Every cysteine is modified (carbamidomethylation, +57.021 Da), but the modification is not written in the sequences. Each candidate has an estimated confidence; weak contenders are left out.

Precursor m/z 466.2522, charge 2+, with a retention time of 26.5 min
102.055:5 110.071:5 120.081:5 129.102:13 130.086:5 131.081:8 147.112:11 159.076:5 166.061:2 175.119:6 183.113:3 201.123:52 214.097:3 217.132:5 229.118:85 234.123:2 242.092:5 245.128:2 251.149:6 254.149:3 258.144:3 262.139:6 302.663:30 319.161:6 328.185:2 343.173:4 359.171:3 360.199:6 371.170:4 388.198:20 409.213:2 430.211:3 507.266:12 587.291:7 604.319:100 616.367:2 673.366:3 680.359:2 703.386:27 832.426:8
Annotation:
  175.119 y(1) +R
  360.199 y(3) +NA
  507.266 y(4) +F
  604.319 y(5) +P
  302.663 y(5)²⁺
  703.386 y(6) +V
  832.426 y(7) +E
  229.118 b(2) +VE
  328.185 b(3) +V
  343.173 y(3)-NH3
  587.291 y(5)-NH3
  201.123 a(2)
  217.132 PF-CO internal
  245.128 PF internal
  359.171 PFN internal
  102.055 imm E
  120.081 imm F
Rank 1: VEVPFNAR
How sure: secure
PTMs: none | Elemental formula: C42H66N12O12 | Error: -2.6 ppm | Bonds covered: 6 of 7 | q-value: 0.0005 | Measured neutral mass: 930.490 Da | Order not shown by the fragments: N6-A7

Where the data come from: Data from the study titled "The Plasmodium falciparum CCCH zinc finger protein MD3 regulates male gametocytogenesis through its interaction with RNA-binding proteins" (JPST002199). Experimental condition: organism: Plasmodium falciparum. The sample was digested using trypsin. Fragmentation was carried out by HCD.